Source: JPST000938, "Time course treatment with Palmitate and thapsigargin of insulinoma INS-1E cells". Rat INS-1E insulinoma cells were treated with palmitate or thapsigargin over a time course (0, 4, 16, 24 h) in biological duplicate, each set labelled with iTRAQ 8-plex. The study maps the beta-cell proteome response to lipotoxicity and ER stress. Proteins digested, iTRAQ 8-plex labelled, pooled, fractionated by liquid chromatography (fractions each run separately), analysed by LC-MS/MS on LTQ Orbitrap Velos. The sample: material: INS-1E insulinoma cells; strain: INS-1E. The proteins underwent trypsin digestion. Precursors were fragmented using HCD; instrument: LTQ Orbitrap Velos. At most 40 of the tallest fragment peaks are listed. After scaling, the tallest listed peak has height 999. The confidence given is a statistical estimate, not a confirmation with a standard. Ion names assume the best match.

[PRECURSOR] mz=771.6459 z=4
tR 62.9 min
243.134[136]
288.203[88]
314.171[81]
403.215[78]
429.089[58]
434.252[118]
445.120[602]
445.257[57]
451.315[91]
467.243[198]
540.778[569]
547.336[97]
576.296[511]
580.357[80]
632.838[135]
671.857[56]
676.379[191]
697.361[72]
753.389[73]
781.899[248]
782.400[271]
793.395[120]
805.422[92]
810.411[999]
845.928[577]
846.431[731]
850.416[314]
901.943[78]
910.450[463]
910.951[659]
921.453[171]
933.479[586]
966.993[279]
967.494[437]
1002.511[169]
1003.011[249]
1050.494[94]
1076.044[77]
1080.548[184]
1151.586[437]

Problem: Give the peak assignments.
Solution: y2+ +LR = 288.203; y12++ = 671.857; y13++ +Y = 753.389; y14++ +G = 781.899; y15++ +G = 810.411; y16++ +A = 845.928; y17++ +E = 910.450; y18++ +L = 966.993; y19++ +A = 1002.511; y20++ +F = 1076.044; b1+ +(+304.21)-E = 434.252; b2+ +L = 547.336; b3+ +E = 676.379; b4+ +E = 805.422; b5+ +Q = 933.479; b6+ +F = 1080.548; b7+ +A = 1151.586; y17-NH3++ = 901.943; internal LE = 243.134; internal ALE = 314.171; y14++ M+1 = 782.400; y16++ M+1 = 846.431; y17++ M+1 = 910.951; y18++ M+1 = 967.494; y19++ M+1 = 1003.011

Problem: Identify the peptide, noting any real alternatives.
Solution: (+304.21)-ELEEQFALEAGGYQAGAARLEEELR (prob. 0.99)

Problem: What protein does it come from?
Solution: Peripherin (Prph, P21807, Rattus norvegicus), residues 339 to 363; it is shared, with other genes numbering 1.